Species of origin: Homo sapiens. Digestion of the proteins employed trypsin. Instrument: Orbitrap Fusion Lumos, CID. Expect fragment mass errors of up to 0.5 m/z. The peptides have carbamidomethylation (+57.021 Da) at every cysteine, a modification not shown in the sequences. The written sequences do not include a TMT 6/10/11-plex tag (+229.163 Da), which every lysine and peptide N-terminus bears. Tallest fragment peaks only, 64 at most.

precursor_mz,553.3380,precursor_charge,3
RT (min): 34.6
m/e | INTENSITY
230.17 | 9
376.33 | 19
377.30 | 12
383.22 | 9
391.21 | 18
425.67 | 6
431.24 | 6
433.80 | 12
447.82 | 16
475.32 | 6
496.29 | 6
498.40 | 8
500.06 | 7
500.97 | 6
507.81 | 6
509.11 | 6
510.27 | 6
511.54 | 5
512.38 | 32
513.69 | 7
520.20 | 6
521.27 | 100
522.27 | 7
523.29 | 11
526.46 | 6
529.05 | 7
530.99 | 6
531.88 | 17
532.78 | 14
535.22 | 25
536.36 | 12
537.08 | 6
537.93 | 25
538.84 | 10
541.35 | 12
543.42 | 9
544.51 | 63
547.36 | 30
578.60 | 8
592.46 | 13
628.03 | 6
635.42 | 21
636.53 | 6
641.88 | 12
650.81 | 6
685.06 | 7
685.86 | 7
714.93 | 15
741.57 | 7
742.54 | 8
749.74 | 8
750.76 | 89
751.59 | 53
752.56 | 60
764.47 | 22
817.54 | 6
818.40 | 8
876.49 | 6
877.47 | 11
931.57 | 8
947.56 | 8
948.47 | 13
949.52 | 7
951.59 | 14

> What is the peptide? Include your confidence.
KGHLECVK [99%]

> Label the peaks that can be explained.
376.33: y1, 391.21: b3++, 447.82: b4++, 475.32: y2, 507.81: y6++, 512.38: b5++, 547.36: p-H2O+++, 592.46: b6++, 635.42: y3, 636.53: y3 iso1, 641.88: b7++, 764.47: y4, 877.47: y5

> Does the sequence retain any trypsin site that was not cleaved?
n = 1; after K1.

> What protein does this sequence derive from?
Kinase D-interacting substrate of 220 kDa (KIDINS220, Q9ULH0), residues 180 to 187.